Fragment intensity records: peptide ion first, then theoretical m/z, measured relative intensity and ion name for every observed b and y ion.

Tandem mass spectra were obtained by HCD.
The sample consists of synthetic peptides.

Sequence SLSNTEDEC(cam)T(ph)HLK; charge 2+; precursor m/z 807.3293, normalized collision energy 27
147.1128 9 y1
201.1234 32 b2
260.1969 8 y2
288.1554 11 b3
397.2558 8 y3
503.2460 9 b5
606.7338 12 y9++
663.7552 16 y10++
707.2712 100 y11++
738.3004 8 y5
747.3156 5 b7
763.8133 9 y12++
867.3430 12 y6
982.3700 33 y7
1111.4126 23 y8
1212.4602 28 y9
1326.5032 11 y10
1413.5352 18 y11
1467.5458 4 b12

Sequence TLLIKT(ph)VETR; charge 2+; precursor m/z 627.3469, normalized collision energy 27
175.1190 21 y1
215.1390 72 b2
276.1666 56 y2
328.2231 92 b3
405.2092 20 y3
407.1969 16 y6++
441.3072 21 b4
463.7390 26 y7++
504.2776 23 y4
520.2810 100 y8++
576.8231 20 y9++
685.2916 18 y5
813.3866 53 y6
926.4707 43 y7
978.5271 17 b8
1039.5547 37 y8

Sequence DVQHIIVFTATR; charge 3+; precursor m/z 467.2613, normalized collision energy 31
175.1190 29 y1
215.1026 7 b2
224.6293 2 y4++
276.1666 11 y2
298.1635 6 y5++
343.1612 3 b3
347.2037 39 y3
448.2514 91 y4
480.2201 47 b4
593.3042 81 b5
595.3198 100 y5
694.3882 36 y6
706.3882 59 b6
805.4567 25 b7
807.4723 10 y7
920.5564 6 y8

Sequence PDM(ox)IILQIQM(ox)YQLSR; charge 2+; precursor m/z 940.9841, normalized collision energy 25
175.1190 12 y1
262.1510 24 y2
360.1224 41 b3
375.2350 24 y3
473.2065 76 b4
503.2936 18 y4
586.2905 88 b5
666.3569 24 y5
699.3746 59 b6
813.3923 24 y6
827.4332 41 b7
834.9442 6 y13++
940.5172 100 b8
1054.5350 59 y8
1068.5758 12 b9
1182.5936 82 y9
1215.6112 6 b10
1295.6776 94 y10
1408.7617 29 y11
1506.7332 6 b12
1521.8457 6 y12

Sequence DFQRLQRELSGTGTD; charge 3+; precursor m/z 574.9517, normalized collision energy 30
134.0448 54 y1
235.0925 19 y2
263.1026 2 b2
292.1139 2 y3
472.7567 2 b7++
537.2780 5 b8++
593.8200 7 b9++
637.3360 10 b10++
665.8467 26 b11++
666.8469 4 y12++
716.3706 55 b12++
730.8762 21 y13++
744.8813 100 b13++
795.4052 56 b14++

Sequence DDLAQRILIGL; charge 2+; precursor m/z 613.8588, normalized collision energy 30
132.1019 86 y1
189.1234 72 y2
231.0612 14 b2
302.2074 24 y3
344.1452 34 b3
350.1747 13 b6++
406.7167 17 b7++
463.2587 13 b8++
548.3115 7 b10++
684.4767 8 y6
699.3420 23 b6
812.4261 23 b7
812.5353 23 y7
883.5724 42 y8
925.5101 100 b8
996.6564 6 y9
1038.5942 59 b9
1095.6157 49 b10

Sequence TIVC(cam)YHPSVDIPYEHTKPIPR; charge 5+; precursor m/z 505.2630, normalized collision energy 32
175.1190 6 y1
215.1390 32 b2
241.6579 3 y4++
272.1717 13 y2
314.2074 3 b3
385.2558 3 y3
413.2278 23 y10+++
424.7587 13 y7++
482.3085 41 y4
489.2800 10 y8++
570.8116 22 y9++
583.6492 6 y15+++
586.7739 2 b10++
610.4035 9 y5
619.3380 100 y10++
629.3355 4 y16+++
675.8801 11 y11++
683.6899 2 y17+++
711.4512 18 y6
733.3936 7 y12++
737.0335 19 y18+++
770.0563 1 y19+++
774.3604 2 b6
782.9277 4 y13++
826.4437 4 y14++
848.5101 9 y7
874.9702 21 y15++
943.4996 1 y16++
977.5527 5 y8
1140.6160 3 y9
1172.5405 3 b10
1237.6688 10 y10

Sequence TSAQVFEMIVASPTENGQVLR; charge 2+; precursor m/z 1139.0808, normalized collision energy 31
175.1190 15 y1
189.0870 9 b2
260.1241 2 b3
288.2030 5 y2
387.2714 4 y3
388.1827 29 b4
487.2511 27 b5
634.3195 9 b6
686.3944 17 y6
763.3621 17 b7
894.4026 26 b8
1007.4866 11 b9
1013.5374 97 y9
1100.5695 100 y10
1171.6066 82 y11
1270.6750 68 y12
1383.7590 22 y13
1514.7996 9 y14
1643.8422 3 y15